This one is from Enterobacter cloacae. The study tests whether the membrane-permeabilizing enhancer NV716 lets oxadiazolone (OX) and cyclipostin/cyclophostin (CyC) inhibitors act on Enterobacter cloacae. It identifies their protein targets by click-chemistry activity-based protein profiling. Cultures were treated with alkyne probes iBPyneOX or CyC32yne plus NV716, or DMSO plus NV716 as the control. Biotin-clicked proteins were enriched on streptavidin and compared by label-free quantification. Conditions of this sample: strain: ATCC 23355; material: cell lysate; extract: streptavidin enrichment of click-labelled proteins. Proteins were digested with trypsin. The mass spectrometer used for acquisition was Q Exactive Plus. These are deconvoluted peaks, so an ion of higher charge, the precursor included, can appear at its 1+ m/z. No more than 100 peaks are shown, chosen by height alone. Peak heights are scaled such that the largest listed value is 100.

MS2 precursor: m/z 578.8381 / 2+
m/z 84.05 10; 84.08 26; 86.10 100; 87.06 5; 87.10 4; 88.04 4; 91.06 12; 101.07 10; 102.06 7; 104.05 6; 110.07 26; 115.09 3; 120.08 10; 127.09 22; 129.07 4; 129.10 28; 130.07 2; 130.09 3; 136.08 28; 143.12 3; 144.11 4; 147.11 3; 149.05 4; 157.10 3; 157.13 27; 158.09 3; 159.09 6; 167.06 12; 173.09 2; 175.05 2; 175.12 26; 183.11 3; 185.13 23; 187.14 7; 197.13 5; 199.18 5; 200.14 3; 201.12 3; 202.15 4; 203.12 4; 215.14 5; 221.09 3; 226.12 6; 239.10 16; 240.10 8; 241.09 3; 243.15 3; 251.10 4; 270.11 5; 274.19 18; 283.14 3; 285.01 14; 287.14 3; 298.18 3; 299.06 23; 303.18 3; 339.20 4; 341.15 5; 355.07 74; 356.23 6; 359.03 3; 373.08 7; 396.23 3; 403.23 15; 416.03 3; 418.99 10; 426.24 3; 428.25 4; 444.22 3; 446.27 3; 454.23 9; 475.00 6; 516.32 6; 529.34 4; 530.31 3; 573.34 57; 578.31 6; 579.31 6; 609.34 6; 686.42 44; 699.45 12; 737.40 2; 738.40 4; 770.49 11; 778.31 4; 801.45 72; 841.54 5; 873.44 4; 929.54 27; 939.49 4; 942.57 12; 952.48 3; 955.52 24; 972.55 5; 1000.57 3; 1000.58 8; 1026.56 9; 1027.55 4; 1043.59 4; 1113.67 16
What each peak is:
y1 +R: 175.12
y2 +V: 274.19
y3 +E: 403.23
y4 +I: 516.32
y5 +G: 573.34
y6 +L: 686.42
y7 +D: 801.45
y8 +K[+43.0058]: 972.55
y9 +A: 1043.59
b2 +LA: 185.13
b3 +K[+43.0058]: 356.23
y1-NH3: 158.09
y8-NH3: 955.52
y9-NH3: 1026.56
b3-NH3: 339.20
b4-NH3: 454.23
a2: 157.13
int AK[+43.0058]: 243.15
int K[+43.0058]D: 287.14
imm(E-H2O): 84.05
imm(L/I): 86.10
imm(D): 88.04
imm(E): 102.06
imm(L/I) M+1: 87.10
Possible identities: {"LAK[+43.0058]DLGIEVR": "fairly confident"}
Formula: C50H89N15O16
Calculated monoisotopic mass: 1155.6612 Da
Error: +0.4 ppm
Bond coverage: 9 of 9
Source protein: Branched-chain-amino-acid aminotransferase (ilvE, A0A7H8UEN9)
Protein positions: 229-238
Organism: Enterobacter cloacae